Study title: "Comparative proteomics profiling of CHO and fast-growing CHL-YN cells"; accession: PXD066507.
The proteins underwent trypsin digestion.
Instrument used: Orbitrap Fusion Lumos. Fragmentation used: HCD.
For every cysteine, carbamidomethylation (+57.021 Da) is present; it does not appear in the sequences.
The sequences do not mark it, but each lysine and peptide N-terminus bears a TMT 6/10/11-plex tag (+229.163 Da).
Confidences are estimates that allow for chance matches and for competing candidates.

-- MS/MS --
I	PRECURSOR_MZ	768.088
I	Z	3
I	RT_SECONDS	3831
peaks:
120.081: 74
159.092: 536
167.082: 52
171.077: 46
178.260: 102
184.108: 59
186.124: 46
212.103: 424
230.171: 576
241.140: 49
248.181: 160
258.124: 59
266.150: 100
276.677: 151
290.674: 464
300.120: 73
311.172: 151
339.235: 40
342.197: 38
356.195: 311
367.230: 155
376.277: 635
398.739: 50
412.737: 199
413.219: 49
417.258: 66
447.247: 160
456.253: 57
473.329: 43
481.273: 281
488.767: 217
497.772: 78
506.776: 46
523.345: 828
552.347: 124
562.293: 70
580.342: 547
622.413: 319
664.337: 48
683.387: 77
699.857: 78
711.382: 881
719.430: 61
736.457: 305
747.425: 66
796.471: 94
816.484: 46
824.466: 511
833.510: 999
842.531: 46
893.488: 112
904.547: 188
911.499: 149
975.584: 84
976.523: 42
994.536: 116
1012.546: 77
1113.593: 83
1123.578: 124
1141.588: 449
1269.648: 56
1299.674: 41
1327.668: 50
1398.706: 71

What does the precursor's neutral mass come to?
Computed: 2301.242 Da. Method: (m/z − 1.00728) × 3.

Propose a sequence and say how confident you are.
HNVMISTEWAAPNVFK
Posterior probability: 99%
Lower-ranked matches: none in contention

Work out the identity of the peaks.
120.081 immonium F
159.092 immonium W
184.108 internal PN-CO
212.103 internal PN
230.171 whole tag
241.140 b2²⁺
258.124 internal WA
290.674 b3²⁺
311.172 internal PNV
339.235 a1
356.195 b4²⁺
367.230 b1
376.277 y1
412.737 b5²⁺
417.258 y5²⁺
447.247 b6-H2O²⁺
456.253 b6²⁺
481.273 b2
497.772 b7-H2O²⁺
506.776 b7²⁺
523.345 y2
552.347 a3
562.293 b8-H2O²⁺
580.342 b3
622.413 y3
664.337 b9²⁺
683.387 a4
699.857 b10²⁺
711.382 b4
719.430 y4-NH3
736.457 y4
796.471 a5
816.484 y5-NH3
824.466 b5
833.510 y5
893.488 b6-H2O
904.547 y6
911.499 b6
975.584 y7
994.536 b7-H2O
1012.546 b7
1113.593 a8
1123.578 b8-H2O
1141.588 b8
1299.674 a9
1327.668 b9
1398.706 b10

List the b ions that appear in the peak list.
b1, b2, b3, b4, b5, b6, b7, b8, b9 and b10.